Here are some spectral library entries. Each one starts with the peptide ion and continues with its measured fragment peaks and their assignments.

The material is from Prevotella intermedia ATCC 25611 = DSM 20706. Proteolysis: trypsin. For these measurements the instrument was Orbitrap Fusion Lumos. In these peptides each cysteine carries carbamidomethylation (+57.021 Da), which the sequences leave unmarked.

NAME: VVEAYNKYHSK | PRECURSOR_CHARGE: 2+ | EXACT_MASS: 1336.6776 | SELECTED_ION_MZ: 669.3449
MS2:
[100.069, 10]
[106.158, 12]
[109.218, 12]
[109.675, 11]
[123.814, 14]
[129.102, 28] (y1-H2O)
[136.555, 15]
[141.760, 13]
[144.557, 15]
[147.113, 18] (y1)
[152.348, 16]
[155.205, 14]
[171.149, 100] (a2)
[178.247, 52]
[199.144, 62] (b2)
[229.120, 21] (internal VE)
[234.145, 35] (y2)
[251.181, 18]
[328.187, 23] (b3)
[360.009, 19]
[371.203, 17] (y3)
[415.626, 20]
[441.314, 18]
[458.062, 18]
[505.755, 24] (y8(2+))
[534.269, 21] (y4)
[561.272, 24] (y9-H2O(2+))
[570.279, 28] (y9(2+))
[619.811, 28] (y10(2+))
[660.337, 26] (prec-H2O(2+))
[705.389, 20]
[776.405, 27] (y6)
[939.465, 26] (y7)
[940.474, 30] (y7 isotope)
[1010.508, 27] (y8)
[1139.547, 72] (y9)
//
ID confidence: 0.99

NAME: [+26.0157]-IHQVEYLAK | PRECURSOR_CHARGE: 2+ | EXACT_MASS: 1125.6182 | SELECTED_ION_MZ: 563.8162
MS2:
[84.080, 5] (imm(K-NH3))
[86.096, 17] (imm(L/I))
[110.071, 14] (imm(H))
[112.112, 9] (a1)
[120.080, 17]
[129.102, 25] (y1-H2O)
[130.086, 14] (y1-NH3)
[133.060, 5]
[136.075, 20] (imm(Y))
[136.087, 7]
[138.055, 12]
[147.112, 31] (y1)
[156.081, 10]
[175.119, 4]
[178.246, 4]
[199.180, 7]
[200.139, 7] (y2-H2O)
[201.102, 5]
[202.053, 5]
[218.150, 32] (y2)
[219.079, 10]
[230.137, 5]
[233.131, 4]
[234.124, 100]
[243.134, 4]
[249.171, 88] (a2)
[277.166, 37] (b2)
[279.134, 5]
[290.117, 6]
[293.113, 5] (internal EY)
[331.234, 11] (y3)
[357.176, 7] (internal QVE)
[392.182, 5] (internal VEY)
[405.224, 34] (b3)
[465.742, 5]
[480.729, 6]
[494.265, 6] (y8(2+))
[494.297, 13] (y4)
[503.214, 7]
[504.292, 15] (b4)
[507.274, 46]
[520.241, 11] (internal QVEY)
[534.251, 6]
[555.305, 8] (prec-NH3(2+))
[605.336, 4] (a5)
[616.302, 5] (b5-NH3)
[623.339, 11] (y5)
[633.333, 32] (b5)
[690.342, 10]
[704.362, 5]
[717.355, 5]
[722.407, 29] (y6)
[735.365, 4]
[768.406, 5] (a6)
[796.398, 42] (b6)
[799.367, 5]
[832.455, 14] (y7-H2O)
[833.442, 34] (y7-NH3)
[837.408, 9]
[850.466, 73] (y7)
[908.446, 11]
[909.473, 12]
[980.520, 5] (b8)
[987.528, 5] (y8)
//
ID confidence: 0.85